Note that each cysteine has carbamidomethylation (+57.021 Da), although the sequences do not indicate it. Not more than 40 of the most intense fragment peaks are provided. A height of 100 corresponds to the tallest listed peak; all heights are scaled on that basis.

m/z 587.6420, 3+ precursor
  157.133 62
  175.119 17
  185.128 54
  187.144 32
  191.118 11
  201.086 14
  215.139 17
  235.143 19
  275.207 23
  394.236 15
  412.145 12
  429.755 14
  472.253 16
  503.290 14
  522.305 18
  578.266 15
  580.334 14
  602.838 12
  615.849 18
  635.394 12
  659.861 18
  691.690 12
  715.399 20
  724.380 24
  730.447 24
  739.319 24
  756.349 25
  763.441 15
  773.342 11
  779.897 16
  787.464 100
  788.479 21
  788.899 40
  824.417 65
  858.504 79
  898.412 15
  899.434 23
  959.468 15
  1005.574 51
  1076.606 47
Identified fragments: 157.133 (a2+), 185.128 (b2+), 201.086 (AE internal), 275.207 (y2+), 394.236 (y8++), 429.755 (y9++), 503.290 (y10++), 602.838 (y13++), 659.861 (y14++), 724.380 (y15++), 730.447 (y7+), 739.319 (b8-NH3+), 756.349 (b8+), 779.897 (y16-H2O++), 787.464 (y8+), 788.899 (y16++), 824.417 (y17++), 858.504 (y9+), 1005.574 (y10+), 1076.606 (y11+)
Potential peptides:
* IAEENGAAFAGGADLVKK 99%
PTMs: none; Chemical formula: C77H125N21O26; Calculated monoisotopic mass: 1759.9105 Da; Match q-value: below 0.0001; Neutral mass: 1759.904 Da; Residues the ladder does not order: G6-A7, G12-V16

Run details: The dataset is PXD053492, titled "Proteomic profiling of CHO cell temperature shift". Sampled organism(s): Cricetulus griseus. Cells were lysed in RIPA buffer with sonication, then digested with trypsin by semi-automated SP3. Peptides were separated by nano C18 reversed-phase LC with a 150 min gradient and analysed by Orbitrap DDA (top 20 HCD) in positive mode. The sample: strain: CHO-K1 (monoclonal antibody producing); material: cells; medium: SFM-II; treatment: 37 °C (no shift). The digestion used trypsin. Acquisition details: instrument Orbitrap Eclipse, fragmentation HCD.